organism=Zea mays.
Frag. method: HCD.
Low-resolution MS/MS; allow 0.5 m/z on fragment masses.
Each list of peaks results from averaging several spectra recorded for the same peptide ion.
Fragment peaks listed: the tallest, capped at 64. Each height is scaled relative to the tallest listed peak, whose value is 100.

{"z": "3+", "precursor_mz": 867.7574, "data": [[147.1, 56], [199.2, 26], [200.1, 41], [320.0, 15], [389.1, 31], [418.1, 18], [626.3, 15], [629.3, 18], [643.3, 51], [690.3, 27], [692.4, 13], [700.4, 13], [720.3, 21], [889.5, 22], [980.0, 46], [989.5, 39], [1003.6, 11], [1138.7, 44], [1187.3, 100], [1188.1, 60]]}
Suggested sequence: LN(+0.98)PGMMLLVDFENHTVVDDEALK
Conf.: 35%
Lower-ranked matches: LNPGMMLLVDFEN(+0.98)HTVVDDEALK (confidence 25%)
Too few site-determining ions to place the modification firmly.
Identified fragments for the first candidate:
- y1, 147.1
- y6, 690.3
- y9, 989.5
- y20^2, 1138.7
- y21^2, 1187.3